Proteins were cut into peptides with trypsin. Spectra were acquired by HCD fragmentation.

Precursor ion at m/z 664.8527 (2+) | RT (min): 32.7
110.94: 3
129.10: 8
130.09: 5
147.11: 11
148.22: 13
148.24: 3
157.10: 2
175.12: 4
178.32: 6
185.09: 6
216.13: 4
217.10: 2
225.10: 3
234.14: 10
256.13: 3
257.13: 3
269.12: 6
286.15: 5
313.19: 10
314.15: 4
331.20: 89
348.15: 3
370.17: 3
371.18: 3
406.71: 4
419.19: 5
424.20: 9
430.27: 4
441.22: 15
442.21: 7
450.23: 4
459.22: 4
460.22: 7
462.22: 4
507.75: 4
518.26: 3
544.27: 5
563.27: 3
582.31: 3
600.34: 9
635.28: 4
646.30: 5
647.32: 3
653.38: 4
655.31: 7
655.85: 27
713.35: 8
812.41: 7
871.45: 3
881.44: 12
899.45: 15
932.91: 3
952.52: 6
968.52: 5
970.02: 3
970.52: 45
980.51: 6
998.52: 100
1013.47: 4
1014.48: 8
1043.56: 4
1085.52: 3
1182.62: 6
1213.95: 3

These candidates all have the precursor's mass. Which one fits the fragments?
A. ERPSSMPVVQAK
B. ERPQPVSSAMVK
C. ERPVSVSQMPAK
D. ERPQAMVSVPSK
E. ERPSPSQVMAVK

D - ERPQAMVSVPSK. Matched ions (b and y): 5 for A, 7 for B, 7 for C, 15 for D and 7 for E.

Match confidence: 99%
Fragment matches:
m/z 129.10: y1-H2O
m/z 130.09: y1-NH3
m/z 147.11: y1
m/z 157.10: int(PS-CO)
m/z 185.09: int(PS)
m/z 216.13: y2-H2O
m/z 234.14: y2
m/z 269.12: b2-NH3
m/z 286.15: b2
m/z 313.19: y3-H2O
m/z 331.20: y3
m/z 406.71: b7++
m/z 430.27: y4
m/z 441.22: b8-H2O++
m/z 450.23: b8++
m/z 582.31: b5
m/z 600.34: y11++
m/z 655.85: p-H2O++
m/z 713.35: b6
m/z 812.41: b7
m/z 871.45: a8
m/z 881.44: b8-H2O
m/z 899.45: b8
m/z 970.52: a9
m/z 980.51: b9-H2O
m/z 998.52: b9
m/z 1043.56: y10
m/z 1182.62: b11